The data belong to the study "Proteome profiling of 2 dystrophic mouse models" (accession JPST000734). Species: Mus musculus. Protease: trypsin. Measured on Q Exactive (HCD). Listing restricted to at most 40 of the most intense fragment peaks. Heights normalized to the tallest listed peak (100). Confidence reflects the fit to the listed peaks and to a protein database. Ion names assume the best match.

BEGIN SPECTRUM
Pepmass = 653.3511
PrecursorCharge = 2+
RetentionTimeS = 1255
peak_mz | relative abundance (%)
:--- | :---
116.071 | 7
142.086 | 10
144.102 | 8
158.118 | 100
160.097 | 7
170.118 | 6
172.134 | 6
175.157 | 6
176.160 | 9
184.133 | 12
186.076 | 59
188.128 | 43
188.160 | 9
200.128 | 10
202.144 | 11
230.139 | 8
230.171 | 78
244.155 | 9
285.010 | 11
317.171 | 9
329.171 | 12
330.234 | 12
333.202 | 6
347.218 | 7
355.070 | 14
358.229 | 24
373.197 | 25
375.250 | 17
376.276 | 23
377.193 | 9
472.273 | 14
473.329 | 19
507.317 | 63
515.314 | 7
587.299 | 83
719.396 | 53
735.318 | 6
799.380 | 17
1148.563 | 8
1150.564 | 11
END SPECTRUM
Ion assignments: 376.28 = y1 +K[TMT6plex], 507.32 = y2 +M, 719.40 = y4 +PD, 358.23 = b1 +[TMT6plex]-Q, 472.27 = b2 +N, 587.30 = b3 +D, 799.38 = b5 +PD, 330.23 = a1, 230.17 = tag ion
Candidate peptides:
1. [TMT6plex]-QNDPDMK[TMT6plex] (very strong, 98%)
PTMs: a TMT 6/10/11-plex tag on the N-terminus and a TMT 6/10/11-plex tag on K7
Elemental formula: C49[13C]8H94N12[15N]2O18S
Monoisotopic mass: 1304.6800 Da
Error: +5.8 ppm
Matched intensity: 43%
Protein's organism: Mus musculus
Precursor neutral mass: 1304.688 Da